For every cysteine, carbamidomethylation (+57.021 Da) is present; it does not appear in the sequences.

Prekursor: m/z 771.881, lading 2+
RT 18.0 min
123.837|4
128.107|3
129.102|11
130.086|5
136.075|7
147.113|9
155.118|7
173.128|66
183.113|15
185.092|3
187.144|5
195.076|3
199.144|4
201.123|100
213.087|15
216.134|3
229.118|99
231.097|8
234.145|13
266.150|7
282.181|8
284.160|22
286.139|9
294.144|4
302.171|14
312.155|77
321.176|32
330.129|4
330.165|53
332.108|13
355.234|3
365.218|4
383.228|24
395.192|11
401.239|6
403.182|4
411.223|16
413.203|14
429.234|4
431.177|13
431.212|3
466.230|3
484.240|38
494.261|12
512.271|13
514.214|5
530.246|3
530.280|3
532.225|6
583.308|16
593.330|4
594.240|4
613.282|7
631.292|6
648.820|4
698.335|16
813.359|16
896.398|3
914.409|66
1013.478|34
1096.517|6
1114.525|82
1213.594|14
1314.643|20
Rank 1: VETVTVTDDVYSSK (confidence 99%)
Molecular formula: C66H107N15O27
Monoisotopic mass: 1541.7461 Da
Cleavages seen: 12 of 13
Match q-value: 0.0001
Taxon: Tepidanaerobacter acetatoxydans
Measured neutral mass: 1541.747 Da
Peak identities:
y1-H2O+ 129.102
y1-NH3+ 130.086
immonium Y 136.075
y1+ 147.113
a2+ 201.123
int. ET-H2O 213.087
y2-H2O+ 216.134
b2+ 229.118
int. ET 231.097
y2+ 234.145
a3+ 302.171
b3-H2O+ 312.155
y3+ 321.176
int. DDV 330.129
b3+ 330.165
int. TDD 332.108
a4+ 401.239
b4-H2O+ 411.223
b4+ 429.234
int. VTDD 431.177
int. ETVT 431.212
y4-H2O+ 466.230
y4+ 484.240
b5-H2O+ 512.271
b5+ 530.280
y5+ 583.308
y12-H2O++ 648.820
y6+ 698.335
y7+ 813.359
y8-H2O+ 896.398
y8+ 914.409
y9+ 1013.478
y10-H2O+ 1096.517
y10+ 1114.525
y11+ 1213.594
y12+ 1314.643

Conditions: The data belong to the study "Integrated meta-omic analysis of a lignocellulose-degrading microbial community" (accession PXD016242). The sample: organism: SEM1b microbial consortium (Ruminiclostridium thermocellum, Coprothermobacter proteolyticus, Methanothermobacter thermautotrophicus and others); material: cells from culture; medium: spruce cellulose medium; time: 13 h. Digested with trypsin. Instrument: Q Exactive, HCD.